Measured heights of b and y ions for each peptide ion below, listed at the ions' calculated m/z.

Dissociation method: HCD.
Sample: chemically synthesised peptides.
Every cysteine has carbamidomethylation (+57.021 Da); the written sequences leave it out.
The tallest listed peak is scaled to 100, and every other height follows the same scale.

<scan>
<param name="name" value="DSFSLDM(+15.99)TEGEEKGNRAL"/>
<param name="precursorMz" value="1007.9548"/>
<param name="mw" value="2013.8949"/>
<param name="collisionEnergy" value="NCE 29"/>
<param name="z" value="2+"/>
<mz>203.066 350.135 359.240 437.167 473.283 530.305 550.251 658.399 665.278 675.820 733.333 787.442 789.875 833.391 906.925 916.485 942.407 950.441 973.506 1102.549 1203.596 1350.632 1465.659</mz>
<height>9.5 27.3 12.7 42.1 20.1 83.8 7.4 51.6 24.8 43.0 28.6 49.0 23.5 64.6 56.6 10.8 12.2 46.0 100.0 45.5 50.3 25.5 19.9</height>
<ion>"b2" "b3" "y3" "b4" "y4" "y5" "b5" "y6" "b6" "y12^2" "y13^2" "y7" "y14^2" "y15^2" "y16^2" "y8" "b17^2" "y17^2" "y9" "y10" "y11" "y12" "y13"</ion>
</scan>

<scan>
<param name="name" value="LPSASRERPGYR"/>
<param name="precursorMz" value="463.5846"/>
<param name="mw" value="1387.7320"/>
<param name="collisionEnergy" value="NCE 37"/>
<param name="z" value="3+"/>
<mz>175.119 211.144 324.682 389.204 395.204 449.249 492.257 546.289 589.805 638.331 648.358</mz>
<height>100.0 8.9 29.4 12.5 5.7 7.5 57.8 18.3 47.0 78.4 6.2</height>
<ion>"y1" "b2" "y5^2" "y6^2" "y3" "b8^2" "y4" "y9^2" "y10^2" "y11^2" "y5"</ion>
</scan>

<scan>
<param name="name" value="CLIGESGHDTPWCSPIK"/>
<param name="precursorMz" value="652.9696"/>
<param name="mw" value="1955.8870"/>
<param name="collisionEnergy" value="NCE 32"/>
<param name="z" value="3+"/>
<mz>147.113 260.197 274.122 357.250 387.206 444.226 444.228 444.282 604.312 620.793 649.303 692.819 757.341 785.851 790.392 842.393 887.444 898.935 988.492 1103.519</mz>
<height>21.0 3.2 63.7 19.0 14.8 5.9 5.9 9.1 10.6 13.1 3.2 18.2 3.1 81.3 6.9 100.0 43.5 5.8 19.8 19.5</height>
<ion>"y1" "y2" "b2" "y3" "b3" "y7^2" "b4" "y4" "y5" "y10^2" "y11^2" "y12^2" "y13^2" "y14^2" "y6" "y15^2" "y7" "y16^2" "y8" "y9"</ion>
</scan>

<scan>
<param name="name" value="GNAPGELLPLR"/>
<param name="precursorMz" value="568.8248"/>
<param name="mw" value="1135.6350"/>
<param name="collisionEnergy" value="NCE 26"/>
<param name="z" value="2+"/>
<mz>172.072 175.119 243.109 288.203 306.216 340.162 385.256 447.774 483.293 498.340 526.226 540.314 611.424 639.310 740.466 752.394 797.488 894.541 962.531 965.578</mz>
<height>15.8 1.1 12.3 0.3 0.1 1.1 16.7 100.0 22.6 8.2 1.2 0.2 8.3 1.6 2.9 2.9 9.6 36.3 0.1 2.3</height>
<ion>"b2" "y1" "b3" "y2" "y5^2" "b4" "y3" "y8^2" "y9^2" "y4" "b6" "y10^2" "y5" "b7" "y6" "b8" "y7" "y8" "b10" "y9"</ion>
</scan>

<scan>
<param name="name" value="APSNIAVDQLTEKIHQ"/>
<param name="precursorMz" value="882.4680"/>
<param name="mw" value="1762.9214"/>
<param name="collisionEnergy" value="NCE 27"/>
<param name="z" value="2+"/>
<mz>147.076 169.097 256.129 284.135 370.172 397.219 483.256 525.314 554.293 605.825 641.344 653.362 654.357 697.886 740.904 754.907 755.405 768.389 798.423 809.433 846.949 868.489 896.447 996.547 1009.531 1111.574 1210.643 1239.622 1281.680 1367.717 1394.764 1480.801 1595.839</mz>
<height>21.2 9.3 5.5 83.0 33.5 15.0 80.9 20.4 34.5 2.4 7.8 28.6 16.1 7.5 5.1 17.4 30.0 28.0 21.4 94.7 44.0 21.1 6.5 34.3 9.7 72.3 55.5 9.1 100.0 10.7 12.3 38.8 13.2</height>
<ion>"y1" "b2" "b3" "y2" "b4" "y3" "b5" "y4" "b6" "y10^2" "y11^2" "b7" "y5" "y12^2" "b14^2" "y13^2" "y6" "b8" "y14^2" "b15^2" "y15^2" "y7" "b9" "y8" "b10" "y9" "y10" "b12" "y11" "b13" "y12" "b14" "y14"</ion>
</scan>

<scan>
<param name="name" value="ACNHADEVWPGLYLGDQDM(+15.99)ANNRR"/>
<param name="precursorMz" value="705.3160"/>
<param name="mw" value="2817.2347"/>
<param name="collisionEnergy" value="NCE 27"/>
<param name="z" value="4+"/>
<mz>175.119 187.107 389.193 399.645 449.180 483.177 510.736 542.219 554.214 579.278 590.746 596.760 619.256 630.343 641.304 653.302 669.241 734.833 777.378 791.376 798.284 819.886 868.413 897.352 961.452 1020.464 1083.431 1237.505</mz>
<height>1.4 1.6 3.7 2.1 4.2 1.3 4.1 9.1 2.6 80.9 4.9 20.8 2.2 1.8 9.2 18.0 3.3 26.3 2.7 10.3 13.8 22.4 100.0 52.0 3.9 1.8 21.2 1.5</height>
<ion>"y1" "y4^3" "y6^2" "b7^2" "b8^2" "b4" "y8^2" "b9^2" "b5" "y15^3" "b10^2" "y10^2" "b11^2" "y5" "y16^3" "y11^2" "b6" "y12^2" "y6" "y13^2" "b7" "y14^2" "y15^2" "b8" "y16^2" "y8" "b9" "b11"</ion>
</scan>

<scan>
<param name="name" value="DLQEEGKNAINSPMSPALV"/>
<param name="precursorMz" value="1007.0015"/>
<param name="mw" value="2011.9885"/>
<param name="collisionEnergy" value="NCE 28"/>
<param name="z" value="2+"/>
<mz>229.118 231.170 302.207 357.177 399.260 486.219 486.292 615.262 650.312 672.284 698.839 714.385 764.359 800.378 801.417 807.875 856.401 891.920 914.421 915.460 948.462 949.488 985.458 1098.543 1099.582 1212.585 1299.618</mz>
<height>8.3 24.2 4.2 13.3 100.0 12.0 25.5 9.5 7.6 7.7 3.8 39.6 5.2 6.2 13.0 6.5 4.1 10.6 5.3 8.0 2.8 4.3 20.7 23.1 5.9 12.6 20.0</height>
<ion>"b2" "y2" "y3" "b3" "y4" "b4" "y5" "b5" "b12^2" "b6" "b13^2" "y7" "b14^2" "b7" "y8" "b15^2" "b16^2" "b17^2" "b8" "y9" "b18^2" "y18^2" "b9" "b10" "y11" "b11" "b12"</ion>
</scan>

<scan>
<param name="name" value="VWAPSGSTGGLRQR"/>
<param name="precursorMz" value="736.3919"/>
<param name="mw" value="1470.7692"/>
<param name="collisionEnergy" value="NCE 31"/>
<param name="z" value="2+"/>
<mz>175.119 286.155 303.178 357.192 394.230 437.746 466.257 509.773 558.299 585.307 593.818 686.406 686.858 931.507 1018.539 1115.592 1169.606 1186.629</mz>
<height>30.5 48.2 6.8 12.6 1.4 1.3 3.9 1.4 100.0 18.2 64.5 2.6 22.0 1.9 2.2 25.2 16.7 10.9</height>
<ion>"y1" "b2" "y2" "b3" "y7^2" "y8^2" "y9^2" "y10^2" "y11^2" "b12^2" "y12^2" "y6" "y13^2" "y9" "y10" "y11" "b12" "y12"</ion>
</scan>

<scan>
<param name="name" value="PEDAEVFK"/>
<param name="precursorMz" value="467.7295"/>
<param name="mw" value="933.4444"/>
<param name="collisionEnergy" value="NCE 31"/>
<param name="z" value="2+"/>
<mz>147.113 227.103 294.181 342.130 393.250 413.167 522.292 542.209 593.329 641.278 708.356 788.346 837.399</mz>
<height>56.3 43.3 61.4 30.0 20.6 12.4 7.2 45.7 23.4 26.5 89.6 3.4 100.0</height>
<ion>"y1" "b2" "y2" "b3" "y3" "b4" "y4" "b5" "y5" "b6" "y6" "b7" "y7"</ion>
</scan>

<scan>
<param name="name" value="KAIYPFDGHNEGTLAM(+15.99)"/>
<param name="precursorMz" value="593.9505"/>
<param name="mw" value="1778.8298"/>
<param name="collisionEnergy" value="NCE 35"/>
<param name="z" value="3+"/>
<mz>166.053 200.139 237.090 287.173 313.223 350.174 476.287 515.261 572.283 636.804 665.315 715.839 772.381 807.899 835.435 892.456 1029.515 1143.558</mz>
<height>100.0 6.8 38.0 0.5 10.7 1.6 19.2 3.3 7.0 7.2 10.2 11.4 2.1 1.1 2.2 1.2 1.8 0.4</height>
<ion>"y1" "b2" "y2" "b5^2" "b3" "y3" "b4" "b9^2" "b10^2" "b11^2" "b12^2" "b13^2" "b14^2" "b15^2" "b7" "b8" "b9" "b10"</ion>
</scan>

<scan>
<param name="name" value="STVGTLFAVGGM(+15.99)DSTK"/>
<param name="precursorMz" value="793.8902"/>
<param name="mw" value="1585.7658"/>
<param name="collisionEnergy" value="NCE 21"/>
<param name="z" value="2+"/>
<mz>147.113 189.087 248.160 288.155 335.193 345.177 446.225 450.219 514.740 559.309 597.255 621.805 650.316 654.276 699.850 706.377 711.298 750.374 777.414 810.366 876.483 881.403 933.504 990.525 1028.472 1137.561 1141.556 1242.604 1252.588 1299.625 1339.620 1398.693 1440.667</mz>
<height>3.2 4.1 3.5 2.1 3.4 4.8 8.3 4.7 0.8 15.4 3.2 1.1 6.0 23.8 25.4 10.9 100.0 1.3 11.9 49.0 12.8 56.6 5.1 0.9 78.7 1.3 22.9 7.4 1.5 17.7 1.5 2.1 1.4</height>
<ion>"y1" "b2" "y2" "b3" "y3" "b4" "b5" "y4" "y10^2" "b6" "y5" "y12^2" "y13^2" "y6" "y14^2" "b7" "y7" "y15^2" "b8" "y8" "b9" "y9" "b10" "b11" "y10" "b12" "y11" "y12" "b13" "y13" "b14" "y14" "b15"</ion>
</scan>